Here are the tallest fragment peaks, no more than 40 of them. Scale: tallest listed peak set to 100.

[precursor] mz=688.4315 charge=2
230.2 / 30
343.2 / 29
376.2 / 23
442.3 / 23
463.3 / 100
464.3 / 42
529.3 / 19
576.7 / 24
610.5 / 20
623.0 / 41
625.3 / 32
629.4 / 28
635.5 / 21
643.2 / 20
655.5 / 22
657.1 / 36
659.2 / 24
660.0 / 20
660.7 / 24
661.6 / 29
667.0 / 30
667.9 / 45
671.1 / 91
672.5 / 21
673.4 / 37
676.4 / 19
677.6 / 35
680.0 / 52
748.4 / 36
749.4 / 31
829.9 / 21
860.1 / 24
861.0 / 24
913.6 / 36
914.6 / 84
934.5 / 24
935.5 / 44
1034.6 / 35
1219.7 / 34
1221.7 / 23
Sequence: (+229.16)-LVSVGLDSK(+229.16)
Confidence: 0.99
PTMs: a TMT 6/10/11-plex tag on the N-terminus and a TMT 6/10/11-plex tag on K9
Formula: C56[13C]8H112N12[15N]2O18
Precursor mass error: -0.3 ppm
Share of listed intensity explained: 26%
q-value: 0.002
Protein match: Echinoderm microtubule-associated protein-like 5 (Eml5, Q8BQM8)
Order taken from the database: G5-D7
Fragment annotation:
376.2 y1
463.3 y2
748.4 y5
934.5 y7
343.2 b1
442.3 b2
529.3 b3
913.6 b7
610.5 b4-H2O
464.3 y2 iso1

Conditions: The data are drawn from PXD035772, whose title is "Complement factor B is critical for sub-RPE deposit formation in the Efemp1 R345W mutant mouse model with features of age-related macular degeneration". Organism(s): Mus musculus. Proteins were cut into peptides with trypsin. Acquired on Orbitrap Fusion Lumos with CID. Fragment tolerance: 0.5 m/z.